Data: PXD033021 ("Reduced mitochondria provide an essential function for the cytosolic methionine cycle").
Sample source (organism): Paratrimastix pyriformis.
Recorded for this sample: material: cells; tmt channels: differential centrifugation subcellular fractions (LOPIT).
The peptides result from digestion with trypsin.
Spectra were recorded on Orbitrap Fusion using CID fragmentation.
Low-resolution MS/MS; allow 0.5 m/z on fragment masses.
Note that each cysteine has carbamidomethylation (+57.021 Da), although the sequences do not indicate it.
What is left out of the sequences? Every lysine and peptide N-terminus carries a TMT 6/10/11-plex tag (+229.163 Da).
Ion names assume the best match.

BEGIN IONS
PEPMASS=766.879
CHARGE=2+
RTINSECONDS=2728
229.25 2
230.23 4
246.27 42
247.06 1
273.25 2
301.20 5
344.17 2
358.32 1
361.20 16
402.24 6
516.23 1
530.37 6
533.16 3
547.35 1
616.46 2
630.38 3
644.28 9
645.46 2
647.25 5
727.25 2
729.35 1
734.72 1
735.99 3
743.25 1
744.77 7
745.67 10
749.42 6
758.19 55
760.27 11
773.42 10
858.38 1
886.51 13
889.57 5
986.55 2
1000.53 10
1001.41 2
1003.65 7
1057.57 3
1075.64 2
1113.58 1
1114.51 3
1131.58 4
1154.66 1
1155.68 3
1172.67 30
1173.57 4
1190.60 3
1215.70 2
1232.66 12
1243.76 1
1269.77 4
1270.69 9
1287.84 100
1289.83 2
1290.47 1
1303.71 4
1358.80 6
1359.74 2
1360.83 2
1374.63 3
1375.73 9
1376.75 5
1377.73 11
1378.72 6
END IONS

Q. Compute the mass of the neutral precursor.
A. 1531.743 Da. Working: subtract the proton mass 1.00728 from the m/z, then multiply by 2.

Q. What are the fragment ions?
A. 246.27: y2 +AR, 361.20: y3 +D, 533.16: y5 +GD, 647.25: y6 +N, 760.27: y7 +L, 889.57: y8 +E, 1003.65: y9 +N, 1131.58: y10 +Q, 1232.66: y11 +T, 301.20: b1 +A, 402.24: b2 +T, 530.37: b3 +Q, 644.28: b4 +N, 773.42: b5 +E, 886.51: b6 +L, 1000.53: b7 +N, 1057.57: b8 +G, 1172.67: b9 +D, 1287.84: b10 +D, 1358.80: b11 +A, 630.38: y6-NH3, 1114.51: y10-NH3, 1155.68: b9-NH3, 1269.77: b10-H2O, 1270.69: b10-NH3, 273.25: a1, 745.67: a5, 758.19: prec-H2O++, 645.46: b4 isotope, 1001.41: b7 isotope, 1173.57: b9 isotope, 1359.74: b11 isotope

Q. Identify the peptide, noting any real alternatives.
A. ATQNELNGDDAR
Confidence: high, 99%

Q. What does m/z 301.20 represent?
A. The signal at m/z 301.20 is annotated b1: the first residue (A), charge 1+.